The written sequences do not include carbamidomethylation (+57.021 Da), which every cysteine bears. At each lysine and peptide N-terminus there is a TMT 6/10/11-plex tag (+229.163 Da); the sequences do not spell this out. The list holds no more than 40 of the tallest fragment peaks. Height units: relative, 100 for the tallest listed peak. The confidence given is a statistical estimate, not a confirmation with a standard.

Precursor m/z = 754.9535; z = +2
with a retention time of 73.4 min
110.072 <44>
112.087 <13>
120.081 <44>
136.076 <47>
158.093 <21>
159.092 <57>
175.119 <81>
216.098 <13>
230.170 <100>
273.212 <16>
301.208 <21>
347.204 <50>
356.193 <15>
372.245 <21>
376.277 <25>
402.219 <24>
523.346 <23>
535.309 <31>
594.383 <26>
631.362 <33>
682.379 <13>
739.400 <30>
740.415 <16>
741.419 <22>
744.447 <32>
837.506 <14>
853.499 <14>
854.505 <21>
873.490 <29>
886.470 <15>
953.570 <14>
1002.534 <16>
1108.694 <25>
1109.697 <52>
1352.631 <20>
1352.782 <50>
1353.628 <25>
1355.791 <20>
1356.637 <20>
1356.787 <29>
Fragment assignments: 175.119 -> y1 +R; 402.219 -> b2 +GD; 740.415 -> b6; 853.499 -> b7 +L; 158.093 -> y1-NH3; 356.193 -> y3-NH3; 112.087 -> imm. R-NH3; 230.170 -> tag ion
Best candidate: GDGPIALVLAPTR, 90%
Modified residues: only the fixed ones
Molecular formula: C65[13C]4H118N17[15N]O19
Calculated monoisotopic mass: 1507.8925 Da
Error: -0.0 ppm
Intensity explained: 24%
Bonds covered: 4 of 12
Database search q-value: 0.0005
Precursor neutral mass: 1507.892 Da
Order not shown by the fragments: G1-D2, G3-A6, V8-T12

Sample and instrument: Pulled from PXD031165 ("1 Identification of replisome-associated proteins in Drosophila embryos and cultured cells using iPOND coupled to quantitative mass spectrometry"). Sample species: Drosophila melanogaster. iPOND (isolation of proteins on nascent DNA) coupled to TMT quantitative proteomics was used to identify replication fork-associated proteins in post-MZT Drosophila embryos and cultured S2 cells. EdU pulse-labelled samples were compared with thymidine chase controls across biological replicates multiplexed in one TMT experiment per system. Recorded for this sample: extract: iPOND streptavidin pull-down of EdU-labelled nascent chromatin; multiplexed conditions: EdU pulse and thymidine chase replicates. Protease for the digest: trypsin. These are HCD spectra.